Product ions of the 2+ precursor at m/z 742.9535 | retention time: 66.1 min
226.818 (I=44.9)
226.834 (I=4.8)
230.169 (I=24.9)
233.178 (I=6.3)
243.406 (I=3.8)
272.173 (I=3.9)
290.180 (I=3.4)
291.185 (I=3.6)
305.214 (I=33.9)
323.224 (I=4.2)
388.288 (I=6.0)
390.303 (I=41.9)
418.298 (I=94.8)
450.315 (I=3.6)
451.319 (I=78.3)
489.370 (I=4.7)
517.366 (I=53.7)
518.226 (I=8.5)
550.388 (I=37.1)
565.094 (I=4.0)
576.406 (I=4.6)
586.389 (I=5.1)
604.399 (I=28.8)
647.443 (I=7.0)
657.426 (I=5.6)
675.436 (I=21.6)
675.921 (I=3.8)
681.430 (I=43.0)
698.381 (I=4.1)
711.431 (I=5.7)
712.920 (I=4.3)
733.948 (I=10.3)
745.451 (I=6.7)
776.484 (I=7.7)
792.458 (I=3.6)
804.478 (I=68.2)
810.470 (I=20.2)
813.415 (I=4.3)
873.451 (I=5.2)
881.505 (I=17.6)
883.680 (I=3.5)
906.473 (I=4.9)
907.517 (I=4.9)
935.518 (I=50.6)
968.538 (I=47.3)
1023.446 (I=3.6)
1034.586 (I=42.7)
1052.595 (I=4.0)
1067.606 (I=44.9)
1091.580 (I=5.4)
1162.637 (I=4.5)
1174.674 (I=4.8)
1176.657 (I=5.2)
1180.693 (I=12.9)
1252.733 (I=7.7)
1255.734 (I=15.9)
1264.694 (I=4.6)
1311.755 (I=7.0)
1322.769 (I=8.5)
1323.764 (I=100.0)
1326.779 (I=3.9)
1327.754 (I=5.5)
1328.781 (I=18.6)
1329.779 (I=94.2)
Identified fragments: b1 418.298, y1 451.319, b5 804.478, b2 517.366, b6 935.518, y6 968.538, y7 1067.606, y3 681.430, b7 1034.586, a1 390.303, y2 550.388, intact tag 305.214, b3 604.399, b4 675.436, y4 810.470, y5 881.505, p-18^2 733.948, a5 776.484, a4 647.443, b4-18 657.426, b3-18 586.389, a2 489.370, a3 576.406, y4-18 792.458
Peptide: [TMTpro]-IVSAEMVK[TMTpro] (secure)
Molecular formula: C54[13C]14H119N11[15N]4O18S
Precursor mass error: -0.3 ppm
Measured neutral mass: 1483.892 Da
Order taken from the database: none

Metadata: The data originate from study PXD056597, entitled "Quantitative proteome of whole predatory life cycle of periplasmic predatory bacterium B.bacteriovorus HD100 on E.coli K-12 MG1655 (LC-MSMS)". The sample was sourced from Bdellovibrio bacteriovorus HD100. Sample details: strain: HD100 and K-12 MG1655; material: cell pellet; genotype: wild type; medium: Ca/HEPES buffer. The digesting enzyme was trypsin. Spectra were acquired on Orbitrap Fusion Lumos.